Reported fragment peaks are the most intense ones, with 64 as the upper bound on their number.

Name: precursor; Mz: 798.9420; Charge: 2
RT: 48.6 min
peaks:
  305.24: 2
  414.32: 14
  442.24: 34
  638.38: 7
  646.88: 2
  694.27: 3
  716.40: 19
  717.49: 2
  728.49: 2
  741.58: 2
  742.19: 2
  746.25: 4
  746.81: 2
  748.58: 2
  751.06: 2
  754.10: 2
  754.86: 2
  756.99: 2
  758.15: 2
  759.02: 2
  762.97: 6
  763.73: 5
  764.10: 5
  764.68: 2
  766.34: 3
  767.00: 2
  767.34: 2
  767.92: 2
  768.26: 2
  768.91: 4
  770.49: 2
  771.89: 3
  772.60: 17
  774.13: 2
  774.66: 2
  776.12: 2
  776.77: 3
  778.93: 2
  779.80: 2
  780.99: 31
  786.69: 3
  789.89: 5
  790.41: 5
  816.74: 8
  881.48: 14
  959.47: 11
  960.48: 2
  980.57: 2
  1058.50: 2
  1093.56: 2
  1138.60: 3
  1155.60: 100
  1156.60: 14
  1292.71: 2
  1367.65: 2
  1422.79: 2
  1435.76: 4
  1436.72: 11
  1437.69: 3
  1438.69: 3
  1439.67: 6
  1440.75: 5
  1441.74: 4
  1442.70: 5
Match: [TMTpro]-HPVGADVLNNTR
Estimated confidence: 0.99
PTMs: a TMTpro tag on the N-terminus | Chemical formula: C62[13C]7H114N20[15N]2O21 | Calculated monoisotopic mass: 1595.8704 Da | Precursor error: -0.6 ppm | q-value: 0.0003 | Residues the ladder does not order: G4-A5, N9-T11
Annotated peaks: a1 (414.32); b1 (442.24); b3 (638.38); y6 (716.40); y6 M+1 (717.49); b5 (766.34); parent-H2O²⁺ (789.89); b6 (881.48); y9 (959.47); y9 M+1 (960.48); b7 (980.57); y10 (1058.50); b8 (1093.56); y11-NH3 (1138.60); y11 (1155.60); y11 M+1 (1156.60); b11 (1422.79)

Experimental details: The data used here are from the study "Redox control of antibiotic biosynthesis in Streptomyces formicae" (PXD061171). Sample species: Streptomyces formicae. enzyme=trypsin. Instrument and fragmentation method: Orbitrap Eclipse, CID. Low-resolution MS/MS; allow 0.5 m/z on fragment masses.